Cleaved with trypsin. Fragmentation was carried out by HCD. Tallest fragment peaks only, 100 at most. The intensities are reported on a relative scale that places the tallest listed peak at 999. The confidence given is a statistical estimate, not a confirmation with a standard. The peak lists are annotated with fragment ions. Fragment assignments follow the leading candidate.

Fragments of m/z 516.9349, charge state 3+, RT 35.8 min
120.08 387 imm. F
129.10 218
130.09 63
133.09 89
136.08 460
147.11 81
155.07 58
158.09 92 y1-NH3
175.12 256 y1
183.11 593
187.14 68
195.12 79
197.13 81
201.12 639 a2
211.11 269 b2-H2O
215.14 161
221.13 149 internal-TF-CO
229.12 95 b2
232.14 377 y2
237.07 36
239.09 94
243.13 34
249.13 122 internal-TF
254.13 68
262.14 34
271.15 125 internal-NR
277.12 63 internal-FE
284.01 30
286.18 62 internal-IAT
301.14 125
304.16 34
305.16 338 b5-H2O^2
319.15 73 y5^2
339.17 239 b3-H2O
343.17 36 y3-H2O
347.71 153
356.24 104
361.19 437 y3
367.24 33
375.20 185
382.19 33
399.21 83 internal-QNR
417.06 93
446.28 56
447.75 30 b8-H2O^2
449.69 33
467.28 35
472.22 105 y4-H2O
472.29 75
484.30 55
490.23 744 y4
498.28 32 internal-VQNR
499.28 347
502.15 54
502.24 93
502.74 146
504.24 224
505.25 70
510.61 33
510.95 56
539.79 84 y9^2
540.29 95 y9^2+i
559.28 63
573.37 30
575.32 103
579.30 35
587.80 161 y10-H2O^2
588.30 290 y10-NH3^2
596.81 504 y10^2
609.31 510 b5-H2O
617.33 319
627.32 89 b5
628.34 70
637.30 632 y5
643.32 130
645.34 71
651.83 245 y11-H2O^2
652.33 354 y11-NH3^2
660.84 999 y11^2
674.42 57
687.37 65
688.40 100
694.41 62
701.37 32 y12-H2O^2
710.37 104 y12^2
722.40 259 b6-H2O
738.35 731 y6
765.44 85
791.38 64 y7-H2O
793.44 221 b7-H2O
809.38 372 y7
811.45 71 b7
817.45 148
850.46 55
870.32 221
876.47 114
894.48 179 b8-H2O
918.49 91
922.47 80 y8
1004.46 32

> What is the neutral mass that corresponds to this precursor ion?
Neutral mass: 1547.783 Da; formula: (m/z − 1.00728) × 3.

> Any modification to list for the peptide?
No modifications to list.

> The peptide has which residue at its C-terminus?
Arginine (R)

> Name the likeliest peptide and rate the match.
EVQNRIATFEEGR
ID confidence: 99%

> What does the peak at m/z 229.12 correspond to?
m/z 229.12 is b2: the first 2 residues (EV), charge 1+.

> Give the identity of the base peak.
m/z 660.84 = y11^2; the last 11 residues (QNRIATFEEGR), charge 2+.

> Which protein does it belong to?
Cilia- and flagella-associated protein 45 (CFAP45, Q9UL16), residues 489 to 501.

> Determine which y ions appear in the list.
y1, y2, y3, y4, y5, y6, y7, y8, y9, y10, y11 and y12.